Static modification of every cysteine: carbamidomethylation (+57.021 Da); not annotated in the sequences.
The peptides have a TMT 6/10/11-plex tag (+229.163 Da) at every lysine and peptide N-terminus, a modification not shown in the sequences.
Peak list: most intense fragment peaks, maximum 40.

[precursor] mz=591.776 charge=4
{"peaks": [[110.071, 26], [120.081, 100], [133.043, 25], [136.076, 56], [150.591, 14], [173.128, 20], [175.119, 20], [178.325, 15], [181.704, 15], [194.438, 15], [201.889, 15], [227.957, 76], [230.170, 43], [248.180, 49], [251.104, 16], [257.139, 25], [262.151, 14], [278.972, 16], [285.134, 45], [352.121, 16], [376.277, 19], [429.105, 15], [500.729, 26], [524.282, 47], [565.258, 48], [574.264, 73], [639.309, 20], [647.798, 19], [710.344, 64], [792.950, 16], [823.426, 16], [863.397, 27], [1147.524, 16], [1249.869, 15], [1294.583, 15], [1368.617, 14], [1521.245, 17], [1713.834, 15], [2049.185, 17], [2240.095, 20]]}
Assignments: Imm-F = 120.081 | b9++ = 574.264 | y6+ = 710.344 | Imm-Y = 136.076 | b9-H2O++ = 565.258 | y4+ = 524.282 | whole tag = 230.170 | b14++ = 863.397 | Imm-H = 110.071 | Imm-C(cam) = 133.043 | y1+ = 175.119 | y5+ = 639.309 | b10++ = 647.798 | y7+ = 823.426 | b9+ = 1147.524 | b10+ = 1294.583 | y2+ = 262.151
First choice: FHTSASGDDFCSLADYVSR
Posterior probability: 90%
Other contenders: none found
Calculated mass: 2363.0691 Da; Share of listed intensity explained: 55%; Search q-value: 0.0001; From protein: Heat shock protein 83 (Hsp83, P02828); Residues: 450-468; Organism: Drosophila melanogaster

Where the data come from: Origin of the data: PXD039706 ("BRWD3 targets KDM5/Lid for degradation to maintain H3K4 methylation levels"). Species sampled: Drosophila melanogaster. The sample: material: embryos; time: 18-24 h after egg laying; extract: anti-HA immunoprecipitation; mixed conditions: BRWD3-HA IP and Oregon-R control IP, 3 replicates each. Digestion enzyme: trypsin. The spectra come from Orbitrap Fusion, and fragmentation was by HCD.